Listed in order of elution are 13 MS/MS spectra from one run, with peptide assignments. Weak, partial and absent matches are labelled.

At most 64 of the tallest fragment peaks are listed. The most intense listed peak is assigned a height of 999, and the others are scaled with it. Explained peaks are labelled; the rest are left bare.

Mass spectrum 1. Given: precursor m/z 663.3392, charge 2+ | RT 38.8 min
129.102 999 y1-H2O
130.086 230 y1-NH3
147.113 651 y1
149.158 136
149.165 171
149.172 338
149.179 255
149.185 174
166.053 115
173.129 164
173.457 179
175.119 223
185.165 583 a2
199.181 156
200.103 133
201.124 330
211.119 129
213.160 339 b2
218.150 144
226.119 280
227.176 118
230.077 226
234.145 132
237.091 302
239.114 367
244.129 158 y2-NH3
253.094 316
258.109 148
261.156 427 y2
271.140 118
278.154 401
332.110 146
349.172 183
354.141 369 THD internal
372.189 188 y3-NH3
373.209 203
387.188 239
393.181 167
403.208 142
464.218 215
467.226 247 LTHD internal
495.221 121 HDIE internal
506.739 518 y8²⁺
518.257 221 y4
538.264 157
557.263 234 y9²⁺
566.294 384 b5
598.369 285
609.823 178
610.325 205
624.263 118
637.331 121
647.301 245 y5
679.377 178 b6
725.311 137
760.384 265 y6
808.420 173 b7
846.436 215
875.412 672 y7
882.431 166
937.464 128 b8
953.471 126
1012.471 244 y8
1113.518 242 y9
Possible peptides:
  VLTHDIEEQNK	very strong

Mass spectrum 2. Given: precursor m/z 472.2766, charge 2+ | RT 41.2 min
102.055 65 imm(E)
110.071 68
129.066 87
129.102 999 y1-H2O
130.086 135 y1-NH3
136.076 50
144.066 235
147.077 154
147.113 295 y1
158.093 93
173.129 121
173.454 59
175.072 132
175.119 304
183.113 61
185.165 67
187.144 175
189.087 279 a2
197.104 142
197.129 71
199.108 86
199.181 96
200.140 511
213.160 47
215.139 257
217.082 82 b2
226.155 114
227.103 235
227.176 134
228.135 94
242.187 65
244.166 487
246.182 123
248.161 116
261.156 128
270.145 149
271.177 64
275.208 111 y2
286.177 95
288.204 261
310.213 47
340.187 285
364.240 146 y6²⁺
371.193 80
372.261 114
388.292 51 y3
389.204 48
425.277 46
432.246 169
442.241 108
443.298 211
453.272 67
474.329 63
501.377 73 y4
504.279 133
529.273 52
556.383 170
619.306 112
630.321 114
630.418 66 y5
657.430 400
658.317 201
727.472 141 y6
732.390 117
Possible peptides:
  DTPEIIKK	strong
Probable second peptide in the scan: SSITIAKPK (2+), giving 175.07 -> b2, 244.17 -> y2, 372.26 -> y3, 389.20 -> b4, 443.30 -> y4, 556.38 -> y5, 657.43 -> y6

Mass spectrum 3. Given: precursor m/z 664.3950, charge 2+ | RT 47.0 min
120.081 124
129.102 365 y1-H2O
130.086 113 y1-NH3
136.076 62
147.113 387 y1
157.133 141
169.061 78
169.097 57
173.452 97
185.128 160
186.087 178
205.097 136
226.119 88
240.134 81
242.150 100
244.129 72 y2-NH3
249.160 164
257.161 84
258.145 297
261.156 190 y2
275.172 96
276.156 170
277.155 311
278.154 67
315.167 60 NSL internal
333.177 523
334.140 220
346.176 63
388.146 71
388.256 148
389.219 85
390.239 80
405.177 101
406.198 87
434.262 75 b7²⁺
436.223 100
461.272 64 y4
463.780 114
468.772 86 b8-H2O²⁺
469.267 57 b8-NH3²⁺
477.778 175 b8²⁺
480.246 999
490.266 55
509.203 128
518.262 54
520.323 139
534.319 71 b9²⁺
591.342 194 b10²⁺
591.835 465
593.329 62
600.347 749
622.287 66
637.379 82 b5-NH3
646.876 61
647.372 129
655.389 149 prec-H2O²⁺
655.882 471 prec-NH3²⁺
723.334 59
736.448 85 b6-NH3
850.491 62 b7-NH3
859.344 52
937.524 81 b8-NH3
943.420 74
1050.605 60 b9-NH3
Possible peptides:
  RRDIIVNSLNK	strong

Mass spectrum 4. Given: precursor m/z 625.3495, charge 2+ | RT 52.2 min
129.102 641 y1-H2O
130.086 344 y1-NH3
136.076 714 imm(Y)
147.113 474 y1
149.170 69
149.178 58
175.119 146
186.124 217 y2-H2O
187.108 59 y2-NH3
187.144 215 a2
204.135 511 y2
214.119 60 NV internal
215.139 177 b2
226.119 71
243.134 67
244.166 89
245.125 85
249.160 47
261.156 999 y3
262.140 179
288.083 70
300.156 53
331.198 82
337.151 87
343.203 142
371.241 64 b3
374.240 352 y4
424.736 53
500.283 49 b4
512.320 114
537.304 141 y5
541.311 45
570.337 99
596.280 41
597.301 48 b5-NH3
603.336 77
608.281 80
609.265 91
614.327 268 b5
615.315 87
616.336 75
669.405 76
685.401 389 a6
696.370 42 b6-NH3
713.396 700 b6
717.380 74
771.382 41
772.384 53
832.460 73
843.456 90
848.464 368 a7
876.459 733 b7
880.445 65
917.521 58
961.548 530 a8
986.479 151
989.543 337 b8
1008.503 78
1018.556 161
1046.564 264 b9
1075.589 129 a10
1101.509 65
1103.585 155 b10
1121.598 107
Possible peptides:
  TIRENVYLGGK	weak
  TIRENVYIGGK	weak
Mass alone cannot separate the I and L versions.

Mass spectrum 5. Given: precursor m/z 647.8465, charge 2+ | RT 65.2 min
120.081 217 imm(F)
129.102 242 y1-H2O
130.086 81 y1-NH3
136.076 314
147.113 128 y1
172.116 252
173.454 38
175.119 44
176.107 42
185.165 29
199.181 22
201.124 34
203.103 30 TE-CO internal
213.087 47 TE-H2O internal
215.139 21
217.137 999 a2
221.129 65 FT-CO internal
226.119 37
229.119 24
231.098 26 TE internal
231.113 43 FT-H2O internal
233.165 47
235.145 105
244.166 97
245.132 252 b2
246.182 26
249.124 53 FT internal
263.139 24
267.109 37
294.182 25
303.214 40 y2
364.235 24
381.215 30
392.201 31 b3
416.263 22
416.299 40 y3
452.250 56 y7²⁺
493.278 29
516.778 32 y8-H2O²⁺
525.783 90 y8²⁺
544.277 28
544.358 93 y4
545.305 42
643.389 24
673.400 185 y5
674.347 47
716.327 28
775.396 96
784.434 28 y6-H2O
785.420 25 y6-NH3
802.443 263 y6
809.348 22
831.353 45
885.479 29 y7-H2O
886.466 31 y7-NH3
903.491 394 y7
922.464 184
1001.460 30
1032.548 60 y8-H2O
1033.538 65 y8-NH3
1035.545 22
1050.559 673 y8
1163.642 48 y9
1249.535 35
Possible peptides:
  MIFTEEQLRK	very strong

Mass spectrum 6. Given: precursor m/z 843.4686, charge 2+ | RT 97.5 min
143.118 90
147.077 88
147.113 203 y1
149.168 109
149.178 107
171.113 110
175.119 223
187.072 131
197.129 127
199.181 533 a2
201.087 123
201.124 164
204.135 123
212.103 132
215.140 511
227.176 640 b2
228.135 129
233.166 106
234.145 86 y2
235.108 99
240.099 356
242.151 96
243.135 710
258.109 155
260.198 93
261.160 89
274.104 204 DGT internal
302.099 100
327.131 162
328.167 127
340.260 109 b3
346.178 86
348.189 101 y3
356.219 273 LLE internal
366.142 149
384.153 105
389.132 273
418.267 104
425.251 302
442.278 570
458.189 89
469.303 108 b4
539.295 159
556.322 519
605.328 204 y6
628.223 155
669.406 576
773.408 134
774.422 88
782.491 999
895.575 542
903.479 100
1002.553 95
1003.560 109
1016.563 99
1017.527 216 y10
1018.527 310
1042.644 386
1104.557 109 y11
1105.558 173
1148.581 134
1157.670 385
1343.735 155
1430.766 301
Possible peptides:
  ILLELSPSLDGTVNSK	very strong
Probable second peptide in the scan: EQSGEDFIIINPGIR (2+), giving 175.12 -> y1, 258.11 -> b2, 442.28 -> y4, 556.32 -> y5, 669.41 -> y6, 782.49 -> y7, 895.58 -> y8, 1042.64 -> y9, 1157.67 -> y10, 1343.74 -> y12, 1430.77 -> y13

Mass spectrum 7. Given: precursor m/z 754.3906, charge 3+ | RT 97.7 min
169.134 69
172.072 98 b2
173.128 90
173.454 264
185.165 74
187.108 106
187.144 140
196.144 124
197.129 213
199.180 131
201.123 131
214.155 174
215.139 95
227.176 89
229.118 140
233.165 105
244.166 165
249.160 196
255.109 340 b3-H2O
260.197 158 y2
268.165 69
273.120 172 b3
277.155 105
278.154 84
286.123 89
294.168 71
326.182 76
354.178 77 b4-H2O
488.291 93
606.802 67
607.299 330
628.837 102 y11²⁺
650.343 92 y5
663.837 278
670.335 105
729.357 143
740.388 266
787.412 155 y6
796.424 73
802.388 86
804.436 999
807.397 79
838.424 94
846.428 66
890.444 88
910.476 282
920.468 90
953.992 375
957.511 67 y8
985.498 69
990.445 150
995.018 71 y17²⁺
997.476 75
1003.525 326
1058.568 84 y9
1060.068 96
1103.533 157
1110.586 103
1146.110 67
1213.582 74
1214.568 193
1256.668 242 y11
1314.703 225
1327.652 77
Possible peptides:
  GNTVYILDEPTTGLHFQDIK	strong

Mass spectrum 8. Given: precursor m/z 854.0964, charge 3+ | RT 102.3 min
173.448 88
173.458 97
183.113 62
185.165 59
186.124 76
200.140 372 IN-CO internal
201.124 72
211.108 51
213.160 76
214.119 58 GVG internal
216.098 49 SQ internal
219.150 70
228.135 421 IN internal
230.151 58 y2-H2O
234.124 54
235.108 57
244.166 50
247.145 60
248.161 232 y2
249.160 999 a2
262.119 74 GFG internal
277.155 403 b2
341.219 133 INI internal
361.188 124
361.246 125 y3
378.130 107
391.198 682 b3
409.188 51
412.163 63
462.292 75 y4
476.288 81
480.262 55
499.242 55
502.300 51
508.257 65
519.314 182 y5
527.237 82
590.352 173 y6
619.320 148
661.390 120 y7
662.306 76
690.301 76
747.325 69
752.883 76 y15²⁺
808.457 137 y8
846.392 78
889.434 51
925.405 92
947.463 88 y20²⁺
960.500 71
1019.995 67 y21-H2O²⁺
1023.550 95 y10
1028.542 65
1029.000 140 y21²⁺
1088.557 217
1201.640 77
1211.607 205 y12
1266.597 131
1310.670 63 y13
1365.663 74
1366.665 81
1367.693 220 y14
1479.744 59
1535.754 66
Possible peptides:
  YINIYGAGFGHGVGMSQFAAGTLTK	very strong

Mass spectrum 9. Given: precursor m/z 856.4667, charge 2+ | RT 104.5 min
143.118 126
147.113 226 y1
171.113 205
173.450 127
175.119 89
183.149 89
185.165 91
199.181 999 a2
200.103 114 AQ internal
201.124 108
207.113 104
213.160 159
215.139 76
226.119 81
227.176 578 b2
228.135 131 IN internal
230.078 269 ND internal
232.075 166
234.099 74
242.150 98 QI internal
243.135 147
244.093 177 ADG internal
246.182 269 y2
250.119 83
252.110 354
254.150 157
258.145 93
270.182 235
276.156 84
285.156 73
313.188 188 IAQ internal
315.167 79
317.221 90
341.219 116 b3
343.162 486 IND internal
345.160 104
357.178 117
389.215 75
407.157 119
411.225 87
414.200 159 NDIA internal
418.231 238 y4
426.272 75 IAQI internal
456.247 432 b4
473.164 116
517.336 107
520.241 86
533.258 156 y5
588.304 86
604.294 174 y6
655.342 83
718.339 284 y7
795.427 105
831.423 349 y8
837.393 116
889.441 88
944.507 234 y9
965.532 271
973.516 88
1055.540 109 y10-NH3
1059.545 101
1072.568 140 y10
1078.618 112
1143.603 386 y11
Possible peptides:
  LINDIAQIINADGDVK	very strong
Probable second peptide in the scan: ILENYIGIYDATVVK (2+), giving 517.34 -> y5, 795.43 -> y7, 965.53 -> y9, 1078.62 -> y10

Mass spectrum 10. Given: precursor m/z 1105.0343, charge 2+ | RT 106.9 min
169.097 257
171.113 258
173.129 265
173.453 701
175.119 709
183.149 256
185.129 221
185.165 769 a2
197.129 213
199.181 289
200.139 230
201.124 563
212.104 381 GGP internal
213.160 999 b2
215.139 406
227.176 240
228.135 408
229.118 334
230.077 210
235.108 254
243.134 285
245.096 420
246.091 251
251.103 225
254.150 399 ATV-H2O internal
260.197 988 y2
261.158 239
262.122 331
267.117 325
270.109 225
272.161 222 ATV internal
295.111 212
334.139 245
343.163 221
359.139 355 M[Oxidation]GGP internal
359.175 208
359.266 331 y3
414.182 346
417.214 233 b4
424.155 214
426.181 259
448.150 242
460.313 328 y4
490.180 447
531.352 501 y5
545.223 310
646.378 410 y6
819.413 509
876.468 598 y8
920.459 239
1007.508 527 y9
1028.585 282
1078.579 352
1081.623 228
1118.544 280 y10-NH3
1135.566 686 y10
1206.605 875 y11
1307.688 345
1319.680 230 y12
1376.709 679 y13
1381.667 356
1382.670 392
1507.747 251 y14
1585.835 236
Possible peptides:
  LVM[Oxidation]GGPMMGLAQMTEDATVIK	weak
  LVMGGPM[Oxidation]MGLAQMTEDATVIK	very weak
Same sequence; the site is what is uncertain.

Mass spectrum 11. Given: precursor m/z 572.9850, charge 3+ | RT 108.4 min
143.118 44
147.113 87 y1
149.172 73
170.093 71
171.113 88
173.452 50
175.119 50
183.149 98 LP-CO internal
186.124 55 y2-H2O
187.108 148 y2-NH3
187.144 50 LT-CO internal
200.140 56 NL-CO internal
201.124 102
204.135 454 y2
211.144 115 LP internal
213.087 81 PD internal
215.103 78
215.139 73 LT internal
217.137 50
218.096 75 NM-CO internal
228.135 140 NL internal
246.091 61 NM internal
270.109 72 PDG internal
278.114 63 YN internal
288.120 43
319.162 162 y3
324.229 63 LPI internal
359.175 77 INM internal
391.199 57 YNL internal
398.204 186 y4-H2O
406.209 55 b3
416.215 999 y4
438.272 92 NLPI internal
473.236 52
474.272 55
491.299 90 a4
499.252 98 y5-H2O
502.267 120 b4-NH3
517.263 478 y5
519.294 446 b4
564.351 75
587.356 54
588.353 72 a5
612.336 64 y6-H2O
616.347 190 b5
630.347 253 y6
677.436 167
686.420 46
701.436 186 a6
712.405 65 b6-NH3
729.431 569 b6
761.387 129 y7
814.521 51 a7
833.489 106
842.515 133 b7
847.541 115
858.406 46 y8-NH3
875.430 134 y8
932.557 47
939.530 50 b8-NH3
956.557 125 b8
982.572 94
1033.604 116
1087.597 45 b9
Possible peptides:
  KYNLPIINMLTPDGK	very strong

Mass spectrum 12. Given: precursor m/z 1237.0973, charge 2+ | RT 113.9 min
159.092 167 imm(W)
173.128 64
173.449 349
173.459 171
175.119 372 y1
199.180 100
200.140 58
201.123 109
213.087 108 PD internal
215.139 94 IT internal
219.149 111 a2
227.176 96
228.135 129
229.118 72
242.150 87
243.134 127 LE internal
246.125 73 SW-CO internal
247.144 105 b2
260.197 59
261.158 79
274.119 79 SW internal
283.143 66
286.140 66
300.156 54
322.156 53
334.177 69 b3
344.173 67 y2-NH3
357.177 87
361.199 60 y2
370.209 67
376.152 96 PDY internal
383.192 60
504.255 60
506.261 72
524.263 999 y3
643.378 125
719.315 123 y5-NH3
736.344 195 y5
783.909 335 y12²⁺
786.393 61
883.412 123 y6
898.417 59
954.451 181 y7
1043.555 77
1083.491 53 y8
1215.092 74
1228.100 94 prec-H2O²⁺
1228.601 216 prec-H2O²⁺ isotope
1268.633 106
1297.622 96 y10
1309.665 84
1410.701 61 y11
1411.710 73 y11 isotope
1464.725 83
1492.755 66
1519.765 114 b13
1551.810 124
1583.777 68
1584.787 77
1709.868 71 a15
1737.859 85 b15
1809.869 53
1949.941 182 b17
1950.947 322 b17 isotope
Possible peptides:
  FVSWQSGDRITLEAFPDYWR	very strong

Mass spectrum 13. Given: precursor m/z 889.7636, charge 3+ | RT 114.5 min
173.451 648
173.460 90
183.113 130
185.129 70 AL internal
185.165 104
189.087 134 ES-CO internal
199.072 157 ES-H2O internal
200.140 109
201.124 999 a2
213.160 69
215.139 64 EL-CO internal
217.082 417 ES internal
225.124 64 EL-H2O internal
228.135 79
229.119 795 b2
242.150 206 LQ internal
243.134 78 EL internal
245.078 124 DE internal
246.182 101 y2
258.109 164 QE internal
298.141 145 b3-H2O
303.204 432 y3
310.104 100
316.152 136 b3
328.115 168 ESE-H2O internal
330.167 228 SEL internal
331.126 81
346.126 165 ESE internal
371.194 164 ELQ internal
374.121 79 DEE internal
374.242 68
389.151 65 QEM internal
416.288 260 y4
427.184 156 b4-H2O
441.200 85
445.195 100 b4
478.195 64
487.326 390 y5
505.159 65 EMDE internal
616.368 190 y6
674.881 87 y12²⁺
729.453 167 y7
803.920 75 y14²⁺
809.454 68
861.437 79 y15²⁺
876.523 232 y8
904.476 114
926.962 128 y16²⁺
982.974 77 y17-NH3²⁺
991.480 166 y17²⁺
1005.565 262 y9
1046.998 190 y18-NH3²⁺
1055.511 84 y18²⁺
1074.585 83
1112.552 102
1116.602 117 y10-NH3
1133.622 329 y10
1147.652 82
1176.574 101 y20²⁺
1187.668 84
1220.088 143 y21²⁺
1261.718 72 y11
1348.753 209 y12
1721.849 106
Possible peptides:
  VESELQEMDEESKQEFLEALGVK	very strong

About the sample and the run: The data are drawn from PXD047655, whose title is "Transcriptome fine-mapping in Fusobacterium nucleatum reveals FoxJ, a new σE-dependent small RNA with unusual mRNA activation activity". The origin of the sample is Fusobacterium nucleatum subsp. nucleatum ATCC 23726. Experimental condition: strain: ATCC 23726; material: cells; genome: NZ_CP028109.1. Protease: trypsin. Fragmentation by HCD; spectra measured on Orbitrap Fusion.